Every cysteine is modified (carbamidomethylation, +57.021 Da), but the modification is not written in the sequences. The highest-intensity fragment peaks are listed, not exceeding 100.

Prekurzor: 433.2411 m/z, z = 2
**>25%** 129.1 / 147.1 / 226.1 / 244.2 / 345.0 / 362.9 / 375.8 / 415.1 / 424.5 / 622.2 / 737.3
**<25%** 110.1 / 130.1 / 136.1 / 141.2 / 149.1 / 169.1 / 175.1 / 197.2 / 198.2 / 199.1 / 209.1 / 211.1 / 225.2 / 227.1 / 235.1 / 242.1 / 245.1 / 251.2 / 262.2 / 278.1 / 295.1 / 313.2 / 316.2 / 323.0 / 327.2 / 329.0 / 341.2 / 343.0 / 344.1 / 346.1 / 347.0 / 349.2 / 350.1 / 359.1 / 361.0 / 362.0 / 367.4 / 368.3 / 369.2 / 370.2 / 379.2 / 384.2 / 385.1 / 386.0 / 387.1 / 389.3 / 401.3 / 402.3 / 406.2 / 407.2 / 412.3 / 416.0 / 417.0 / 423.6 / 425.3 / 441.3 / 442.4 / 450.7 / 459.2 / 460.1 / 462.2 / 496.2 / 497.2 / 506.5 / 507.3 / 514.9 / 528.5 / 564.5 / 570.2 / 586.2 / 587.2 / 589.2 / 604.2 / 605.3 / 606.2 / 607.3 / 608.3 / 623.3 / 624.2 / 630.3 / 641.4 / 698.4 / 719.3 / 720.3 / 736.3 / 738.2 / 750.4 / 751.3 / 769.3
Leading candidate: KLQAYDK (prob. 0.99)
Modifications: none; Formula: C39H64N10O12; Calculated mass: 864.4705 Da; Intensity explained: 31%; From protein: Cohesin subunit SA-3 (Stag3, O70576)
Peak identities: {"y1": 147.1, "y2": 262.2, "y4": 496.2, "y6": 737.3, "y6++": 369.2, "b2": 242.1, "b4": 441.3, "b5": 604.2, "b6": 719.3, "y1-H2O": 129.1, "y2-H2O": 244.2, "b2-NH3": 225.2, "b5-NH3": 587.2, "p-H2O++": 424.5, "imm(Y)": 136.1, "y6 iso1": 738.2}

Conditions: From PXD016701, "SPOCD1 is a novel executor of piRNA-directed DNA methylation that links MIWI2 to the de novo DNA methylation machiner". The sample derives from Mus musculus. Recorded for this sample: material: foetal testis; time: embryonic day 16.5; genotype: Spocd1 HA-tagged (Spocd1HA/+); treatment: benzonase; extract: anti-HA immunoprecipitation. Proteins were digested with trypsin. Instrument and fragmentation method: Orbitrap Fusion Lumos, HCD. Expect fragment mass errors of up to 0.5 m/z.